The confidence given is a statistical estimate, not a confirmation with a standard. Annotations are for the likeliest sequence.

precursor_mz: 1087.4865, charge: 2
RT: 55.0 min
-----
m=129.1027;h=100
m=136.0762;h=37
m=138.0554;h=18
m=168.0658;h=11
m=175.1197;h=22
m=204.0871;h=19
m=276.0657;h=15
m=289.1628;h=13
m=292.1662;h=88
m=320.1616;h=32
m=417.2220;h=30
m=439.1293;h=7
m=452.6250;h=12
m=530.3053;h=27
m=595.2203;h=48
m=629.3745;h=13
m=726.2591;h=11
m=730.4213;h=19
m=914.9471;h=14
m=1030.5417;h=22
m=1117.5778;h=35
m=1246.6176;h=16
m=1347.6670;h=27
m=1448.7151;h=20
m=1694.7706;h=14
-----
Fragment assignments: 175.12 [y1 +R]; 289.16 [y2 +N]; 417.22 [y3 +Q]; 530.31 [y4 +I]; 629.37 [y5 +V]; 730.42 [y6 +T]; 1030.54 [y9 +GGW]; 1117.58 [y10 +S]; 1246.62 [y11 +E]; 1347.67 [y12 +T]; 1448.72 [y13 +T]; 1694.77 [y15 +DM]; 320.16 [b2 +[Carbamidomethyl]-VY]; 595.22 [b4 +C[Carbamidomethyl]D]; 726.26 [b5 +M]; 129.10 [a1]; 292.17 [a2]; 276.07 [int. C[Carbamidomethyl]D]; 439.13 [int. YC[Carbamidomethyl]D]; 136.08 [imm Y]
Best hit: [Carbamidomethyl]-VYC[Carbamidomethyl]DMTTESGGWTVIQNR, likely

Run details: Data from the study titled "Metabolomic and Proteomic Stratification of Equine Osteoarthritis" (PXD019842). Sample source (organism): Equus caballus. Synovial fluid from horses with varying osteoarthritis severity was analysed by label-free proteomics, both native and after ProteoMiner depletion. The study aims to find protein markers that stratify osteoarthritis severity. Synovial fluid treated with hyaluronidase and filtered; native or ProteoMiner-depleted; trypsin (plus Lys-C for depleted) digestion; nanoLC Q Exactive, 60, 90 or 120 min gradients. Conditions of this sample: material: synovial fluid; extract: ProteoMiner depleted. The peptides result from digestion with trypsin. The spectra were recorded on Q Exactive.